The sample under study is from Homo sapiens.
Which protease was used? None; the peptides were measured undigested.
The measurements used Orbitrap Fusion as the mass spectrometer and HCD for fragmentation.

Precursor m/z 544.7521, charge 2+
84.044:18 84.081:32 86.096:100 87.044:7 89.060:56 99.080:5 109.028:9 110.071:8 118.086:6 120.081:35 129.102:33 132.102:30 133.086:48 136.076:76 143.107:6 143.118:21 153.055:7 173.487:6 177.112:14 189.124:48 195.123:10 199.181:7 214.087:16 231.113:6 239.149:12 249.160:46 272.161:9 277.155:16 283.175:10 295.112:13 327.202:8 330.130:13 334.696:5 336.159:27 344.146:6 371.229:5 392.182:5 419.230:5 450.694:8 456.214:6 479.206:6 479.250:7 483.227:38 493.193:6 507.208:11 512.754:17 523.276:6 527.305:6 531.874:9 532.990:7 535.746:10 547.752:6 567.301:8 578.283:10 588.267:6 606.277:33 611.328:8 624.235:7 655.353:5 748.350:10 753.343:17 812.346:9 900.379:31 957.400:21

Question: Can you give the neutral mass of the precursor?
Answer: 1087.490 Da, obtained as 2 × (m/z − 1.00728).

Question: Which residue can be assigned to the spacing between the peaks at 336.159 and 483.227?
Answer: Gap: 147.068 | Match: phenylalanine (F) | Residue mass: 147.068

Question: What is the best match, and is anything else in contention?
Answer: YIDDVFM[+15.9949]GL 99%

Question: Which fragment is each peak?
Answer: 86.096 (immonium L/I), 120.081 (immonium F), 132.102 (y1), 136.076 (immonium Y), 189.124 (y2), 249.160 (a2), 272.161 (y3-CH4SO), 277.155 (b2), 295.112 (int. FM[+15.9949]), 330.130 (int. DDV), 336.159 (y3), 344.146 (int. IDD), 392.182 (b3), 419.230 (y4-CH4SO), 483.227 (y4), 507.208 (b4), 512.754 (precursor-CH4SO++), 535.746 (precursor-H2O++), 578.283 (a5), 588.267 (b5-H2O), 606.277 (b5), 748.350 (y7-CH4SO), 753.343 (b6), 812.346 (y7), 900.379 (b7), 957.400 (b8)